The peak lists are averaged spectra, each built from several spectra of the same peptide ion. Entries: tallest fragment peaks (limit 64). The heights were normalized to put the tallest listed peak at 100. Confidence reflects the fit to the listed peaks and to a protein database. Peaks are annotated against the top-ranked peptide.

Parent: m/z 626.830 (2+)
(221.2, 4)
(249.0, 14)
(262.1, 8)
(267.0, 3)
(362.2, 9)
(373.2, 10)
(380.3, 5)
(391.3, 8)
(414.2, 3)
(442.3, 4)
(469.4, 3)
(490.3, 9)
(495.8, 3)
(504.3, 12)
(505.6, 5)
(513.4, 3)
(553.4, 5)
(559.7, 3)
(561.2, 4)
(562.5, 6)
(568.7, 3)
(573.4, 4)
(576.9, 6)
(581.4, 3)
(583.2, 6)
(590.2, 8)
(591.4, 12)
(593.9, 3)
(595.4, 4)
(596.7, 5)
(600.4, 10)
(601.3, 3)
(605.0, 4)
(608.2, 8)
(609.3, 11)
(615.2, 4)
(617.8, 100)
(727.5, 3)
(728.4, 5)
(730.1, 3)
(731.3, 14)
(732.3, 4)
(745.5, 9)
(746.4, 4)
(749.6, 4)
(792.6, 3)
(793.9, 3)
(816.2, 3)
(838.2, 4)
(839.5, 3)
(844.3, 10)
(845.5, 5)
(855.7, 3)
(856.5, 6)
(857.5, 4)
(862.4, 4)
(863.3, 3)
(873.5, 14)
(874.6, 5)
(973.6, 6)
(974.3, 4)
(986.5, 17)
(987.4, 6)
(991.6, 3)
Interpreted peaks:
262.1 → y2
391.3 → y3
504.3 → y4
745.5 → y6
873.5 → y7
986.5 → y8
267.0 → b2
380.3 → b3
749.6 → b6
862.4 → b7
991.6 → b8
600.4 → y5-NH3
727.5 → y6-H2O
728.4 → y6-NH3
856.5 → y7-NH3
249.0 → b2-H2O
362.2 → b3-H2O
490.3 → b4-H2O
731.3 → b6-H2O
844.3 → b7-H2O
973.6 → b8-H2O
373.2 → y3-H2O or y6²⁺
617.8 → parent-H2O²⁺
601.3 → y5-NH3 isotope
746.4 → y6 isotope
857.5 → y7-NH3 isotope
874.6 → y7 isotope
987.4 → y8 isotope
Proposed peptide: EHIQQLIEDK
Certainty: firm, 99%
Calculated monoisotopic mass: 1251.6459 Da; Bond coverage: 6 of 9; Protein: DNA-directed RNA polymerase II subunit RPB2 (rpb2, Q02061); Position in protein: 643-652; Taxon: Schizosaccharomyces pombe; Stretches of unproven order: E1-H2, Q5-L6, D9-K10

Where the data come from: Sample organism: Schizosaccharomyces pombe. The method of fragmentation was CID. Expect fragment mass errors of up to 0.5 m/z.